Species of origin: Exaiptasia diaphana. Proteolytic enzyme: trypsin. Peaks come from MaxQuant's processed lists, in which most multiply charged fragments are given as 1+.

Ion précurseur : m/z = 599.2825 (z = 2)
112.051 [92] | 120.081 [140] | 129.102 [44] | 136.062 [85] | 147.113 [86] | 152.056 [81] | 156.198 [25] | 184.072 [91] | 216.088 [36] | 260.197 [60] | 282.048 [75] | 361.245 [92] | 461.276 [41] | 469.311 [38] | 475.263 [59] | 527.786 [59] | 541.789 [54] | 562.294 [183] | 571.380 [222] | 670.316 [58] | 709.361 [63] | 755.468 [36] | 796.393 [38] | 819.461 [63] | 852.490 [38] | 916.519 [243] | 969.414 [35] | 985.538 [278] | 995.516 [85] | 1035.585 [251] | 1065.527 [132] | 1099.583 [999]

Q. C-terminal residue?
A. Lysine, written K.

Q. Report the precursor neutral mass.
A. (m/z − 1.00728) × 2 = 1196.550 Da.

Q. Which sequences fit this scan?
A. NS[Phospho]PTM[Oxidation]PITIK
Conf.: 0.99

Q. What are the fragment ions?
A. y9-98 at 985.54, y8 at 916.52, y5 at 571.38, y3 at 361.25, b2-98 at 184.07, y1 at 147.11, b2 at 282.05, y7 at 819.46, y2 at 260.20, y1-18 at 129.10, y7-64 at 755.47

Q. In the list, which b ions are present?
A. b2.

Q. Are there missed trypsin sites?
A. The peptide contains none.